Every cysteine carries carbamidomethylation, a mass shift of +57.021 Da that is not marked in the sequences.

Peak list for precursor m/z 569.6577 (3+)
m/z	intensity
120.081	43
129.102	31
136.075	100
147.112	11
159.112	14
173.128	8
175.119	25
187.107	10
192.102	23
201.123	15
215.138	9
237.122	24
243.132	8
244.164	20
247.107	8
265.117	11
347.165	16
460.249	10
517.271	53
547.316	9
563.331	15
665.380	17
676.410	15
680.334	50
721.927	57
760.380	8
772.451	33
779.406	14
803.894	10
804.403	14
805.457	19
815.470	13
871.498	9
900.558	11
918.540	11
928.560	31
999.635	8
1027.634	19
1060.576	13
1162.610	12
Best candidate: YTILRPAIVYGIGDR (near certain)
Formula: C79H127N21O21 | Intensity explained: 62% | Backbone bonds with an ion: 11 of 14 | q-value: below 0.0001 | Order taken from the database: L4-R5, P6-A7, G13-D14
Assignments: 175.119 is y1, 347.165 is y3, 460.249 is y4, 517.271 is y5, 680.334 is y6, 779.406 is y7, 1060.576 is y10, 665.380 is y12++, 721.927 is y13++, 772.451 is y14++, 265.117 is b2, 815.470 is b7, 928.560 is b8, 1027.634 is b9, 247.107 is b2-H2O, 237.122 is a2, 999.635 is a9, 215.138 is TI internal, 136.075 is Imm-Y
Probable co-eluting peptide: VSDLEDELELYRPK, 3+, precursor 569.29. Ions: 147.112 is y1, 187.107 is b2, 244.164 is y2, 563.331 is y4, 676.410 is y5, 805.457 is y6, 918.540 is y7, 1162.610 is y9

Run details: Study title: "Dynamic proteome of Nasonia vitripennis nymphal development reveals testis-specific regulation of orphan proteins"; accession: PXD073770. Sample origin: Nasonia vitripennis. Proteins were digested with trypsin. Acquired on Q Exactive HF.